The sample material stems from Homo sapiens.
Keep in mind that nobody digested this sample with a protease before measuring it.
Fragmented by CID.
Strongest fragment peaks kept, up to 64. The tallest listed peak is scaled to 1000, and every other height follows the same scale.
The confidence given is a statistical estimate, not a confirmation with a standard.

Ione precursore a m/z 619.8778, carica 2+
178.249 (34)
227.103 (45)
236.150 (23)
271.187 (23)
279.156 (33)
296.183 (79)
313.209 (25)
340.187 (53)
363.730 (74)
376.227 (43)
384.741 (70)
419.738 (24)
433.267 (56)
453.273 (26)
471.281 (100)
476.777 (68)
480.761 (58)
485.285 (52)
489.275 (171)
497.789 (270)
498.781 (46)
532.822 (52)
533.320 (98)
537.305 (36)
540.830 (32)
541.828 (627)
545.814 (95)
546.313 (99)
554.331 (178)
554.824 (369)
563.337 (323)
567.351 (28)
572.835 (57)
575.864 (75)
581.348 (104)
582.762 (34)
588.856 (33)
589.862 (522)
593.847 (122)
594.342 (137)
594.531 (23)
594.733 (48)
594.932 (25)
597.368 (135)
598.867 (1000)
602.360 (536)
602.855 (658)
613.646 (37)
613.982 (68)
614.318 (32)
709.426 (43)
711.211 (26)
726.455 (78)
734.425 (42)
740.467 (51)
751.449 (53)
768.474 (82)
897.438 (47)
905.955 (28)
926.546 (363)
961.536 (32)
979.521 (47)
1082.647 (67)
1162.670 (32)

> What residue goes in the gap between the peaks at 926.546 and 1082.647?
The two peaks differ by 156.101; this matches arginine (R), residue mass 156.101.

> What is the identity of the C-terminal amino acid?
It is leucine or isoleucine (L/I).

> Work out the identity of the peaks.
471.281 = y4; 740.467 = y6 +LR; 926.546 = y7 +W; 1082.647 = y8 +R; 541.828 = y8++; 313.209 = b2 +RR; 768.474 = b5 +WLR; 384.741 = b5++; 433.267 = b6++ +P; 497.789 = b7++ +E; 554.331 = b8++ +L; 453.273 = y4-H2O; 532.822 = y8-H2O++; 533.320 = y8-NH3++; 296.183 = b2-NH3; 751.449 = b5-NH3; 376.227 = b5-NH3++; 489.275 = b7-NH3++; 545.814 = b8-NH3++; 340.187 = PEL internal; 546.313 = b8-NH3++ isotope

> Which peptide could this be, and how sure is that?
{"RRWLRPELL": "99%"}

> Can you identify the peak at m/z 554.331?
The peak at m/z 554.331 is b8++: the first 8 residues (RRWLRPEL), charge 2+.

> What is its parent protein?
Zinc finger protein 394 (ZNF394, Q53GI3), residues 90 to 98.

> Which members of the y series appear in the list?
y4, y6, y7 and y8.